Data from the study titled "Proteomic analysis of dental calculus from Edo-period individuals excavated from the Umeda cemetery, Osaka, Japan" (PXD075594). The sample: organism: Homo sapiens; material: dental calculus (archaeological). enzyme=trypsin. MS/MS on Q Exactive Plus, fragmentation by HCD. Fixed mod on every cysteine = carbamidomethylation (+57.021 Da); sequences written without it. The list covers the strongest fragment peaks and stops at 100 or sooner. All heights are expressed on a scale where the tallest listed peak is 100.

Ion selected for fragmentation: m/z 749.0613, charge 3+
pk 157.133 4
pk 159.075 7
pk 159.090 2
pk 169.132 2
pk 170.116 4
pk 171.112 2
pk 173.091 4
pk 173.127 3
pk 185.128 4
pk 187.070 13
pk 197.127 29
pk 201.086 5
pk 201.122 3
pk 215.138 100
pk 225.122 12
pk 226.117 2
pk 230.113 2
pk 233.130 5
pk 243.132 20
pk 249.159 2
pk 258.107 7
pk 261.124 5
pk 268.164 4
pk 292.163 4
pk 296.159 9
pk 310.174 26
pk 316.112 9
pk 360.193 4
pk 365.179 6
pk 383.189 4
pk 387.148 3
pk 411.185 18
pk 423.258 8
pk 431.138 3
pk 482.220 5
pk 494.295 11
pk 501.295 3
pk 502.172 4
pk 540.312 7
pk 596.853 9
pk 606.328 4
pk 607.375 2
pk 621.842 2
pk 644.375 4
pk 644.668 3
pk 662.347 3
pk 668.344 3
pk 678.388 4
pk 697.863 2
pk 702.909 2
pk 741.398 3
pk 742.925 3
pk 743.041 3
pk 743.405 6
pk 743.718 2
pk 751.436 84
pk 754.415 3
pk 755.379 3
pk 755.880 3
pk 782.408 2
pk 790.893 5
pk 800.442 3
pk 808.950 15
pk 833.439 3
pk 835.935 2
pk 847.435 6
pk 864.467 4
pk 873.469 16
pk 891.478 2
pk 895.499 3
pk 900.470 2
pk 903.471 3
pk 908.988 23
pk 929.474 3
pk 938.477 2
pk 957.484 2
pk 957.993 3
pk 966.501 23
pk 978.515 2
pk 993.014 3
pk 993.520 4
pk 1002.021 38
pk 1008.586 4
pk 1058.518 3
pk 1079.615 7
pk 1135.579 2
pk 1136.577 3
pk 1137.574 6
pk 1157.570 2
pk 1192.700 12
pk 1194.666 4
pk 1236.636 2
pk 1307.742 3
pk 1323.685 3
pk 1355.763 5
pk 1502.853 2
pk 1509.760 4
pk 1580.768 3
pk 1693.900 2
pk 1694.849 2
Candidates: {"EIADAEDPAAKREELIALYK": 0.99}
Modifications: none | Calculated monoisotopic mass: 2244.1638 Da | Cleavages seen: 11 of 19 | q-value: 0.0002 | Stretches of unproven order: E1-I2, A9-L15, Y19-K20
Fragment assignments:
- 157.133: int(IA-CO)
- 159.075: int(AD-CO)
- 173.091: int(AE-CO)
- 185.128: int(IA)
- 187.070: int(AD)
- 201.086: int(AE)
- 215.138: a2
- 225.122: b2-H2O
- 243.132: b2
- 258.107: int(ADA)
- 292.163: y2-H2O
- 296.159: b3-H2O
- 310.174: y2
- 316.112: int(DAE)
- 387.148: int(ADAE)
- 411.185: b4-H2O
- 423.258: y3
- 431.138: int(DAED)
- 482.220: b5-H2O
- 494.295: y4
- 607.375: y5
- 644.668: y17³⁺
- 668.344: y18³⁺
- 702.909: y12²⁺
- 742.925: y13-NH3²⁺
- 751.436: y13²⁺
- 800.442: y14-NH3²⁺
- 808.950: y14²⁺
- 864.467: y15-H2O²⁺
- 873.469: y15²⁺
- 900.470: y16-NH3²⁺
- 908.988: y16²⁺
- 957.993: y17-NH3²⁺
- 966.501: y17²⁺
- 993.014: y18-H2O²⁺
- 993.520: y18-H2O²⁺ iso1
- 1002.021: y18²⁺